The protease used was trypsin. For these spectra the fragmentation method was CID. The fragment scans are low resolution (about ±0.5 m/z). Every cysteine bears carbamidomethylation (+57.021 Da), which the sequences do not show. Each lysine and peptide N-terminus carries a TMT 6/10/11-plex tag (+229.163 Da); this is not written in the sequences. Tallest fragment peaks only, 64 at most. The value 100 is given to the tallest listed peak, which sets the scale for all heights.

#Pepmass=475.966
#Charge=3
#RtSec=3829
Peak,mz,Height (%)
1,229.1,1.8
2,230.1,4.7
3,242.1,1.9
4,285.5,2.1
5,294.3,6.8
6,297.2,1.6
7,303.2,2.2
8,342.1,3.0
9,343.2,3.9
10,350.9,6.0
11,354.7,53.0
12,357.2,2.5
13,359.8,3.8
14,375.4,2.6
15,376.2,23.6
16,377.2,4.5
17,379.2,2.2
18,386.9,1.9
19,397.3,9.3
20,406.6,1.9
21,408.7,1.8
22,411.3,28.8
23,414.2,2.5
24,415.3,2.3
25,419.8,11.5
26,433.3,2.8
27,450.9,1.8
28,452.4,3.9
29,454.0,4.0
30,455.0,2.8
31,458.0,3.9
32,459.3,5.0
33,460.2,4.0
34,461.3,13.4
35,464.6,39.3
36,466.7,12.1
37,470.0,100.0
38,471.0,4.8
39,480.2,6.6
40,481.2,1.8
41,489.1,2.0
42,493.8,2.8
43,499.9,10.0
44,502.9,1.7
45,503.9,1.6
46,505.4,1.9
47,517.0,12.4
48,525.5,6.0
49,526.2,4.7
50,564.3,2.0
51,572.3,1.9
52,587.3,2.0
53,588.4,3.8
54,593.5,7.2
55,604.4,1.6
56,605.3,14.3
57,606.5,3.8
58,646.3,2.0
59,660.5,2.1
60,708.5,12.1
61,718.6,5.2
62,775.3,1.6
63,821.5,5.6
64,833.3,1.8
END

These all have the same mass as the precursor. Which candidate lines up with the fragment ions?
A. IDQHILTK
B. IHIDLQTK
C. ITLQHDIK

IHIDLQTK (B).

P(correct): 0.99
Fragment ions: 343.2 b1+, 354.7 b4++, 359.8 y4++, 376.2 y1+, 377.2 y1+ isotope, 411.3 b5++, 452.4 a2+, 466.7 b6-H2O++ or b6-NH3++, 470.0 prec-H2O+++, 480.2 b2+, 481.2 b2+ isotope, 517.0 b7-H2O++, 593.5 b3+, 605.3 y3+, 606.5 y3+ isotope, 708.5 b4+, 718.6 y4+, 821.5 b5+